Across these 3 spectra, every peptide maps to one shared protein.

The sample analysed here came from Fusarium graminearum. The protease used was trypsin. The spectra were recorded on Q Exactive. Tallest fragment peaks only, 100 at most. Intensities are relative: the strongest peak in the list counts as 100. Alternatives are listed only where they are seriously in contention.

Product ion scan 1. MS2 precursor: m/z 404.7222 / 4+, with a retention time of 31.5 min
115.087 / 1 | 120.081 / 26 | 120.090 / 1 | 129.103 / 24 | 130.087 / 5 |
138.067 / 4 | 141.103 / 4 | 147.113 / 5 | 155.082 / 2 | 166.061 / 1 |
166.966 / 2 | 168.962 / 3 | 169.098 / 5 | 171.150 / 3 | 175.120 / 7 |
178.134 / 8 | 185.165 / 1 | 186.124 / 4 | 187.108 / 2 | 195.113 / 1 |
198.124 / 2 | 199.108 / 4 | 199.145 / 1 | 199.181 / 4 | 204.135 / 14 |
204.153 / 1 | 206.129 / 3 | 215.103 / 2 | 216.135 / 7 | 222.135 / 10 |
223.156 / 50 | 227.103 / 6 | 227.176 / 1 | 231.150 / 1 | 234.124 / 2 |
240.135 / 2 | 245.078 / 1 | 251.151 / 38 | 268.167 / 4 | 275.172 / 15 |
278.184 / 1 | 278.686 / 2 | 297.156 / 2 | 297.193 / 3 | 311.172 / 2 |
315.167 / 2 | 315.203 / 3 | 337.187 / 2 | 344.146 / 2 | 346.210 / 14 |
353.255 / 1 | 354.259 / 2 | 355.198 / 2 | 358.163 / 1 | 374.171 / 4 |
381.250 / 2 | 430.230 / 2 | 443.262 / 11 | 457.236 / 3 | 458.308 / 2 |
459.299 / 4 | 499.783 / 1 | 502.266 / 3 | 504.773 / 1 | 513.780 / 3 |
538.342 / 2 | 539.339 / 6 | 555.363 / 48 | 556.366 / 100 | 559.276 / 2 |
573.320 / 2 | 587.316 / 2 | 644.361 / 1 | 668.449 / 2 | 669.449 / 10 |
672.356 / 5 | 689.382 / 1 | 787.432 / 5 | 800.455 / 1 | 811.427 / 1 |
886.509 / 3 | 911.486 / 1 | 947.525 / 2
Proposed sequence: SKVDELKPEFPAAGK (0.99)
Peak identities: y1 (147.113); y2 (204.135); y3 (275.172); y4 (346.210); y5 (443.262); y5++ (222.135); b2 (216.135); b3 (315.203); b4 (430.230); b5 (559.276); b6 (672.356); b7 (800.455); b9++ (513.780); b10++ (587.316); y1-H2O (129.103); y1-NH3 (130.087); y2-H2O (186.124); y2-NH3 (187.108); b2-H2O (198.124); b2-NH3 (199.108); b3-H2O (297.193); b9-H2O++ (504.773); a6 (644.361); internal PAA (240.135); internal PAAG (297.156); internal KPE-H2O (337.187); internal VDE (344.146); internal KPE (355.198); internal DEL (358.163); internal PEF (374.171); internal KPEF (502.266); imm(F) (120.081)

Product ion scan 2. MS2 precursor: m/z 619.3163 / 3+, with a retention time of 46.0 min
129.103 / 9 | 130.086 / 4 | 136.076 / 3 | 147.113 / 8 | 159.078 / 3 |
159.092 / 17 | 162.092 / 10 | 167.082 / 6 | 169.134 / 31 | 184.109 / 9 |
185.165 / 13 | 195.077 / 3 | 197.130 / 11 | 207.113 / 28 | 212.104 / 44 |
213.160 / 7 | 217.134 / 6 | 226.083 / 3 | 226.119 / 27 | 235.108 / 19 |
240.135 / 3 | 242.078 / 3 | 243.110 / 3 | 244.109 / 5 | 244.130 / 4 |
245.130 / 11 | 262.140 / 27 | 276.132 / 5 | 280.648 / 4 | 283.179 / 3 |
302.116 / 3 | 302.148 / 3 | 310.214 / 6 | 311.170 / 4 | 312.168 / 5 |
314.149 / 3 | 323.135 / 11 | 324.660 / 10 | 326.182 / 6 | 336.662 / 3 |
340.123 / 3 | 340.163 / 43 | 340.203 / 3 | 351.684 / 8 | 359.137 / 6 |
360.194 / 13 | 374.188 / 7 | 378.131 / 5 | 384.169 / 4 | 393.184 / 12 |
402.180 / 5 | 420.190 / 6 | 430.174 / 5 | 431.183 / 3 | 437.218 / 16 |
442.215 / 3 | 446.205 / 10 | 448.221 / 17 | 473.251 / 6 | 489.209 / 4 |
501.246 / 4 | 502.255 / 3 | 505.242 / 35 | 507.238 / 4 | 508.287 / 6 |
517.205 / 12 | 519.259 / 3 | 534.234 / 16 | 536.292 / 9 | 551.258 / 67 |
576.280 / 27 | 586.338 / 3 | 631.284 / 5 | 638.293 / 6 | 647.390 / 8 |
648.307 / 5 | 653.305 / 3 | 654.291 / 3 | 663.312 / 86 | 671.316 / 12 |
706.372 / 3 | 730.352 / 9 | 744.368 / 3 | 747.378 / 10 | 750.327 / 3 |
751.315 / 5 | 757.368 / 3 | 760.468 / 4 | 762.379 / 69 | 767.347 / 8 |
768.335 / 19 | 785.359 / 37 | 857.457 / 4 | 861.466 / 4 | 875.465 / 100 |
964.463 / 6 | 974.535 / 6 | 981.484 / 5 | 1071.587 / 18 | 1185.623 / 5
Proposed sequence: FSPNPQNPVIVSAGWDK (0.99)
Peak identities: y1 (147.113); y2 (262.140); y3 (448.221); y4 (505.242); y5 (576.280); y6 (663.312); y7 (762.379); y8 (875.465); y9 (974.535); y10 (1071.587); y10++ (536.292); y11 (1185.623); b2 (235.108); b4 (446.205); b6 (671.316); b7 (785.359); b9 (981.484); y1-H2O (129.103); y1-NH3 (130.086); y2-H2O (244.130); y7-H2O (744.368); y8-H2O (857.457); b3-H2O (314.149); b6-H2O (653.305); b6-NH3 (654.291); b7-H2O (767.347); b7-NH3 (768.335); b9-NH3 (964.463); a2 (207.113); a7 (757.368); internal SA (159.078); internal PV-CO (169.134); internal PN-CO (184.109); internal VI-CO (185.165); internal PV (197.130); internal PN (212.104); internal VI (213.160); internal PQ (226.119); internal QN (243.110); internal GW (244.109); internal WD (302.116); internal PVI (310.214); internal NPV (311.170); internal NPQ (340.163); internal GWD (359.137); internal SAGW (402.180); internal AGWD (430.174); internal PNPQ (437.218); internal PNPQN (551.258); imm(W) (159.092)

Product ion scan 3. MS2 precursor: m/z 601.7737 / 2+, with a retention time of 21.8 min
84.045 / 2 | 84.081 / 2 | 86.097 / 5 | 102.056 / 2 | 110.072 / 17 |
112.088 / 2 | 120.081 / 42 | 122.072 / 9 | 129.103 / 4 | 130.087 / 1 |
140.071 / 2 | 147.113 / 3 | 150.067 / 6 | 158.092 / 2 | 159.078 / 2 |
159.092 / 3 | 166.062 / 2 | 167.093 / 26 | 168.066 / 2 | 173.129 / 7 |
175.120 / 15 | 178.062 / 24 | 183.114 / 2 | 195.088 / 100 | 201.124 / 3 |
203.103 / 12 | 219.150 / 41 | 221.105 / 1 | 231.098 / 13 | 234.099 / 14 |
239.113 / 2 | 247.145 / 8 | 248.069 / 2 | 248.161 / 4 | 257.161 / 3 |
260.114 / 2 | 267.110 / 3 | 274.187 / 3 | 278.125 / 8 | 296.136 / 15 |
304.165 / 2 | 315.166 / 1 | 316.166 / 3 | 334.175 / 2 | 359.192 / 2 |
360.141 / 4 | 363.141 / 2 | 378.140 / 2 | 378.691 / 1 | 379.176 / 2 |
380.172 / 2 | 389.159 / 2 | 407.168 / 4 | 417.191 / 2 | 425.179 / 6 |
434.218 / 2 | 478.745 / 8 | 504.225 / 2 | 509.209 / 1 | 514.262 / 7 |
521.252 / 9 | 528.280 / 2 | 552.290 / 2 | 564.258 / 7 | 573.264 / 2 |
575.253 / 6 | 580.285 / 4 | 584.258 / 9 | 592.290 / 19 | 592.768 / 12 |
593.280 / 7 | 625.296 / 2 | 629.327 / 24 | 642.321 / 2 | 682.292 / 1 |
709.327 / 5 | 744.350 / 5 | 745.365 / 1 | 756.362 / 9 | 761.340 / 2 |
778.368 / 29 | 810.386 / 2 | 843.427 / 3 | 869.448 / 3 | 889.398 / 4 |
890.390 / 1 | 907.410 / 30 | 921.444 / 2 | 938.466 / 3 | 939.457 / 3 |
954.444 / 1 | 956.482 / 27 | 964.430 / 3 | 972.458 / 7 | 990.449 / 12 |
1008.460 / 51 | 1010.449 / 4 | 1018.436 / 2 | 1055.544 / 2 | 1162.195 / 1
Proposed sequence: GHTEWASC[Carbamidomethyl]VR (0.99)
Peak identities: y1 (175.120); y2 (274.187); y3 (434.218); y4 (521.252); y5 (592.290); y6 (778.368); y7 (907.410); y8 (1008.460); y9++ (573.264); b2 (195.088); b3 (296.136); b4 (425.179); b6 (682.292); y1-NH3 (158.092); y2-NH3 (257.161); y3-NH3 (417.191); y4-NH3 (504.225); y6-NH3 (761.340); y7-H2O (889.398); y7-NH3 (890.390); y8-H2O (990.449); y9-H2O++ (564.258); b3-H2O (278.125); b4-H2O (407.168); a2 (167.093); p-H2O++ (592.768); internal AS (159.078); internal TE-CO (203.103); internal HT-H2O (221.105); internal TE (231.098); internal HT (239.113); internal SC[Carbamidomethyl] (248.069); imm(E-H2O) (84.045); imm(E) (102.056); imm(H) (110.072); imm(R-NH3) (112.088); imm(W) (159.092)

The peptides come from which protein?
Uncharacterized protein (FUG_LOCUS179154, A0A2H3H159, Gibberella zeae).

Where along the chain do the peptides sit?
GHTEWASCVR (146-155), FSPNPQNPVIVSAGWDK (156-172), SKVDELKPEFPAAGK (265-279).

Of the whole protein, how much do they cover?
The peptides cover 42 of the 316 residues, i.e. 13%.